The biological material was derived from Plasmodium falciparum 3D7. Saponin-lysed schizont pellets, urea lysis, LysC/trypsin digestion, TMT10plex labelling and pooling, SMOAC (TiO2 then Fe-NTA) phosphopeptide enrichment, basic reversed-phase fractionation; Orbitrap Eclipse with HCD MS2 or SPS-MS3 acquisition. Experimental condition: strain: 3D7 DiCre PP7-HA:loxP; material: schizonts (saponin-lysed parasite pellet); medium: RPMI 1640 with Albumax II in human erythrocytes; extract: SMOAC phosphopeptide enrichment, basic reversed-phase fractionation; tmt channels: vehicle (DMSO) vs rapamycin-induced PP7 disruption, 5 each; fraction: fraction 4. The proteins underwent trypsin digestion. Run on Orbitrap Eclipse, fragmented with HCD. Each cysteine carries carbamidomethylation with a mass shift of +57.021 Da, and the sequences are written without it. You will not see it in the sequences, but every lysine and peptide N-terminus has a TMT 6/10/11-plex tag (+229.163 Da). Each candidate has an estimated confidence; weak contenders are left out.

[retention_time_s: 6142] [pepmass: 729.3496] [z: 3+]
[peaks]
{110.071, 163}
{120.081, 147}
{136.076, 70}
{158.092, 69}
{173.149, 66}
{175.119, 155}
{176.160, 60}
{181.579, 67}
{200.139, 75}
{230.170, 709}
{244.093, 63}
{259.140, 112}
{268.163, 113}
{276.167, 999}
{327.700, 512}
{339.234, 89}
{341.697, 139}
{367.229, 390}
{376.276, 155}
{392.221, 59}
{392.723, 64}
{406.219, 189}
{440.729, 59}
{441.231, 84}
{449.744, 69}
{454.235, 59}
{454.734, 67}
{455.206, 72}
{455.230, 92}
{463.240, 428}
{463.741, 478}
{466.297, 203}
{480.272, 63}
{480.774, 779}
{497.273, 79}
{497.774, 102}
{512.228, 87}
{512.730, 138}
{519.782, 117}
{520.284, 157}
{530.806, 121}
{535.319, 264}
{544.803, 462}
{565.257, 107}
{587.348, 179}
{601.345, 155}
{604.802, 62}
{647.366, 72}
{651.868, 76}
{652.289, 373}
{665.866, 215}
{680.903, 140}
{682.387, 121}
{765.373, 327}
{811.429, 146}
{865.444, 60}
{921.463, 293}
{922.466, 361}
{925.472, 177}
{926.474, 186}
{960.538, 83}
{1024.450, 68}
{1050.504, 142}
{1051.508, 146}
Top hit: HVS(+79.97)FENLEGVISSSDTR
Assignment confidence: 99%
Elemental formula: C87[13C]4H146N24[15N]O35P
Matched intensity: 59%
Bond coverage: 11 of 16
Taxon: Plasmodium falciparum
Precursor neutral mass: 2185.027 Da
Stretches of unproven order: S3-E5, G9-V10, S13-D15
Fragment matches:
175.119 → y1
276.167 → y2
565.257 → y5
652.289 → y6
765.373 → y7
921.463 → y9
1050.504 → y10
367.229 → b1
466.297 → b2
455.206 → b5 2+
512.228 → b6 2+
158.092 → y1-NH3
259.140 → y2-NH3
535.319 → b3-H3PO4
268.163 → b3-H3PO4 2+
682.387 → b4-H3PO4
341.697 → b4-H3PO4 2+
811.429 → b5-H3PO4
406.219 → b5-H3PO4 2+
925.472 → b6-H3PO4
463.240 → b6-H3PO4 2+
519.782 → b7-H3PO4 2+
339.234 → a1
244.093 → int. EN
110.071 → immonium H
120.081 → immonium F
230.170 → whole tag
463.741 → b6-H3PO4 2+ iso1
926.474 → b6-H3PO4 iso1
1051.508 → y10 iso1